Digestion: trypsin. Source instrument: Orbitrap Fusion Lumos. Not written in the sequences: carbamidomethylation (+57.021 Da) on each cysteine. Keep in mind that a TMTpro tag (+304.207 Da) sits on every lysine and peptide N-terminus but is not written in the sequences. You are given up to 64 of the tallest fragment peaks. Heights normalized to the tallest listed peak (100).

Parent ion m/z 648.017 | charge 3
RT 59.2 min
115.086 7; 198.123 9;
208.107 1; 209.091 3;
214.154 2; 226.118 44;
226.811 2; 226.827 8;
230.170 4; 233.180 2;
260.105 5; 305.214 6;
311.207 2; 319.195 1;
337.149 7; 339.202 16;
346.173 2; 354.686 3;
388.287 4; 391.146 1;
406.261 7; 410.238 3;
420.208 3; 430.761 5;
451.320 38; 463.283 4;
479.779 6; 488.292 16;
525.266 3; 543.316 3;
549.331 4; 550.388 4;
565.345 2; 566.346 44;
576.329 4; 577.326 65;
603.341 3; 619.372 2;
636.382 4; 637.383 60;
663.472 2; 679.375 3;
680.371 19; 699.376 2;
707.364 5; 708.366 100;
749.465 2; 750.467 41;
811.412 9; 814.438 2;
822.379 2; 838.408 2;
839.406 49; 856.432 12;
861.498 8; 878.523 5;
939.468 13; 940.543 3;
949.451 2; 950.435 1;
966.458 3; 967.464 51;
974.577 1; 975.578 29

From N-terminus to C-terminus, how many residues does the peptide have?
Peptide length = 12 residues.

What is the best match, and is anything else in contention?
TGNMMQPQLADK (firm, 99%)

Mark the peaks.
int QP-CO at 198.123; int QP at 226.118; int MQ at 260.105; cleaved tag at 305.214; y_3 2+ at 319.195; int PQL at 339.202; int MMQ at 391.146; b_1 at 406.261; int PQLA at 410.238; y_5-H2O 2+ at 430.761; y_1 at 451.320; b_2 at 463.283; y_6-NH3 2+ at 479.779; y_6 2+ at 488.292; int PQLAD at 525.266; y_7-H2O 2+ at 543.316; a_3 at 549.331; y_2 at 566.346; b_3 at 577.326; y_3-H2O at 619.372; y_3 at 637.383; a_4 at 680.371; b_4 at 708.366; y_4 at 750.467; a_5 at 811.412; b_5-NH3 at 822.379; b_5 at 839.406; y_5-NH3 at 861.498; y_5 at 878.523; a_6 at 939.468; b_6-H2O at 949.451; b_6-NH3 at 950.435; b_6 at 967.464; y_6 at 975.578

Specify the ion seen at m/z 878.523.
Peak m/z 878.523 -> y_5: the last 5 residues (QLADK), charge 1+.

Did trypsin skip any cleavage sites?
None present.

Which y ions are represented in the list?
y1, y2, y3, y4, y5 and y6.

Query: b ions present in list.
b1, b2, b3, b4, b5 and b6.